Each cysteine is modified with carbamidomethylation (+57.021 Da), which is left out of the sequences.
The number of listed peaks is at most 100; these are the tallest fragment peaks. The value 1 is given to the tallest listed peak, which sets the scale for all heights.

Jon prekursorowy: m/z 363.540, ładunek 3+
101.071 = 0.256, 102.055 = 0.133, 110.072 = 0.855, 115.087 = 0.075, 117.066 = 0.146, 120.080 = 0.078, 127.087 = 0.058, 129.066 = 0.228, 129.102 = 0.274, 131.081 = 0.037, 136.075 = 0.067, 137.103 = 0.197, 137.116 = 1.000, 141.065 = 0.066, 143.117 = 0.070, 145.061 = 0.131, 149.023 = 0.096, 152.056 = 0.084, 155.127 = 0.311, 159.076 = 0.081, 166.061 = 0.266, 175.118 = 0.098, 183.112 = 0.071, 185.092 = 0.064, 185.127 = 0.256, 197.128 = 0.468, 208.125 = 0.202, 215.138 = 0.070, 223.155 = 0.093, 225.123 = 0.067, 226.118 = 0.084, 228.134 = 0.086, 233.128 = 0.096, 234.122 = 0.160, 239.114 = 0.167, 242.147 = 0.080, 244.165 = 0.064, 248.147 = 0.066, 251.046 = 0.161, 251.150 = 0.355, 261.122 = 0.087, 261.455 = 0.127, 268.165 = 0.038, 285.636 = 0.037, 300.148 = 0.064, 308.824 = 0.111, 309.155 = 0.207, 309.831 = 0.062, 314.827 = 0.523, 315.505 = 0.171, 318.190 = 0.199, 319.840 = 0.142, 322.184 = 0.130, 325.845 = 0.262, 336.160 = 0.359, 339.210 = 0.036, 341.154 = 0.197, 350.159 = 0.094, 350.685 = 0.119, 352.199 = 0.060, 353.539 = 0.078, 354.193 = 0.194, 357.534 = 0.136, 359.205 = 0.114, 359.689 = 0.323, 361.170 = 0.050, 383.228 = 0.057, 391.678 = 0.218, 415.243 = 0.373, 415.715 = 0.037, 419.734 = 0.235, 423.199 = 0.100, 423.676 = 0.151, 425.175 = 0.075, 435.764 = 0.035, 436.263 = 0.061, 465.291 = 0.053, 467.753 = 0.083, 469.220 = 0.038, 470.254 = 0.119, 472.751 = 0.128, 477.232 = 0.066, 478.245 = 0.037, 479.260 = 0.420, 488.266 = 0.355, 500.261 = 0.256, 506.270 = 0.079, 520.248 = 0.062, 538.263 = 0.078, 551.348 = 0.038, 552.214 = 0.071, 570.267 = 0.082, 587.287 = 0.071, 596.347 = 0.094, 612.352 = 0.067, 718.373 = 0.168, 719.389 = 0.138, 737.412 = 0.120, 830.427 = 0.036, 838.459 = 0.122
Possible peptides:
- IHTGEKLYK [75%]
- LHTGEKLYK [15%]
- another sequence or form [10%]
The I/L forms fit the peaks equally well.
Interpreted peaks for the first candidate: 102.055 immonium E, 110.072 immonium H, 129.102 y(1)-H2O, 136.075 immonium Y, 223.155 a(2), 251.150 b(2), 325.845 y(8)^3+, 352.199 b(3), 357.534 prec-H2O^3+, 419.734 y(7)^2+, 479.260 y(8)-H2O^2+, 488.266 y(8)^2+, 520.248 b(5)-H2O, 538.263 b(5), 551.348 y(4), 737.412 y(6), 838.459 y(7)

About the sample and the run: The sample under study is from Homo sapiens. Proteins were subjected to digestion with trypsin. Fragmentation: HCD.